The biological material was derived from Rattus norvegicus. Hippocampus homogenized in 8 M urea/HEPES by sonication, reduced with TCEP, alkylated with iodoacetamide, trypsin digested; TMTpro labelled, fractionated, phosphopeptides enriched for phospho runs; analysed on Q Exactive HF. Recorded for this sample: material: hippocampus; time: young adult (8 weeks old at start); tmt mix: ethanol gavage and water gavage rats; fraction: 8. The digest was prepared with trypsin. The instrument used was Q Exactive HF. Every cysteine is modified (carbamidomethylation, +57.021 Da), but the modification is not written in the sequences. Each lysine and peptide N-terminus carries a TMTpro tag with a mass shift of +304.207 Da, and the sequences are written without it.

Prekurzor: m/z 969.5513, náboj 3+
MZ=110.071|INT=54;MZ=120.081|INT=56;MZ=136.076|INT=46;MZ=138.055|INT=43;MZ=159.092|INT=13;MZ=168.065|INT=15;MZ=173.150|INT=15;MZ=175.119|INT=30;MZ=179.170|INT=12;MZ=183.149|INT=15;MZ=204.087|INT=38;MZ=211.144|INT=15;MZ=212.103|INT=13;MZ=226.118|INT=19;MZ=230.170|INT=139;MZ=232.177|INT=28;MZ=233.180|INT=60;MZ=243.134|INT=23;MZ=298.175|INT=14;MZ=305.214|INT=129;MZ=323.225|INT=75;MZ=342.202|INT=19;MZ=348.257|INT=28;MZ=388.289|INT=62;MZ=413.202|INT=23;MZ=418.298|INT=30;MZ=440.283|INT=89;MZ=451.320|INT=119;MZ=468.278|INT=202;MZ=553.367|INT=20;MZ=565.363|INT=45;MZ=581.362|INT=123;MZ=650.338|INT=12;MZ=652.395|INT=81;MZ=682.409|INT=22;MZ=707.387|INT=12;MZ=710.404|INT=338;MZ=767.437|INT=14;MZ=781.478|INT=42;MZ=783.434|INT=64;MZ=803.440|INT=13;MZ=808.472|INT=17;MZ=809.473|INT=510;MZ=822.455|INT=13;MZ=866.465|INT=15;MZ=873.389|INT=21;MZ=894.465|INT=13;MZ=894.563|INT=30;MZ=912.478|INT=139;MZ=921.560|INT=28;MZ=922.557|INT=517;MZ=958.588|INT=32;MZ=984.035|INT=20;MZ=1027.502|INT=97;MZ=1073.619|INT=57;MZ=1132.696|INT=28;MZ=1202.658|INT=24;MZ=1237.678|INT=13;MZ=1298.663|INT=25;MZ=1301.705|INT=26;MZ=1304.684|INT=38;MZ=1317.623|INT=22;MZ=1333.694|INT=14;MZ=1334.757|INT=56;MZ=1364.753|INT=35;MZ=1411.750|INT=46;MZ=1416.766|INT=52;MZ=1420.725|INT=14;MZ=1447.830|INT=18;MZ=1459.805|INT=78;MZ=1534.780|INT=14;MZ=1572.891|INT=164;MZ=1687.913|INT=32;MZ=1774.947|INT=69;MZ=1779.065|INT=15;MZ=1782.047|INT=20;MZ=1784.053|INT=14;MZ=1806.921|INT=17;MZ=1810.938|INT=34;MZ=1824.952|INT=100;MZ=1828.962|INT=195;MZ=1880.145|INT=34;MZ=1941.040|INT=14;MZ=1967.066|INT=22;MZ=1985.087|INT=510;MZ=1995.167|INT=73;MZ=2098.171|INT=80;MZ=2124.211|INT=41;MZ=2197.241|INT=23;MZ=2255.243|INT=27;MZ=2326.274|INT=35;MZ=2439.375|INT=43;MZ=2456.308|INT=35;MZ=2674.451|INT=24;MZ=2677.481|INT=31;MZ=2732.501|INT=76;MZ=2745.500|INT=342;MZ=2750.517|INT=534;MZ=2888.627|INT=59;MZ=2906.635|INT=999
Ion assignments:
451.320,y1 +K
565.363,y2 +N
652.395,y3 +S
783.434,y4 +M
912.478,y5 +E
1027.502,y6 +D
1459.805,y7 +K
1572.891,y8 +I
1687.913,y9 +D
1774.947,y10 +S
1985.087,y12 +PL
2098.171,y13 +I
2197.241,y14 +V
2326.274,y15 +E
2439.375,y16 +L
468.278,b1 +Y
581.362,b2 +L
710.404,b3 +E
809.473,b4 +V
922.557,b5 +I
1132.696,b7 +PL
1334.757,b9 +SD
1447.830,b10 +I
1880.145,b11 +K
1995.167,b12 +D
2124.211,b13 +E
2255.243,b14 +M
2456.308,b16 +SN
894.465,y5-H2O
1967.066,y12-H2O
984.035,y12-H2O(2+)
440.283,a1
553.367,a2
682.409,a3
781.478,a4
894.563,a5
2906.635,prec
183.149,internal-IP-CO
211.144,internal-IP
243.134,internal-LE
298.175,internal-PLS
342.202,internal-LEV
413.202,internal-PLSD
958.588,internal-PLSDIK
136.076,imm(Y)
305.214,whole tag
Suggested sequence: YLEVIPLSDIKDEMSNK
Reliability: 0.99
Formula: C112[13C]21H219N23[15N]6O39S; Calculated monoisotopic mass: 2905.6292 Da; Precursor mass error: +1.0 ppm; Matched intensity: 65%; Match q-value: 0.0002; Source protein: Microtubule-actin crosslinking factor 1 (Macf1, M9MMM9); Residues: 2667-2683; Precursor neutral mass: 2905.632 Da; Order taken from the database: P6-L7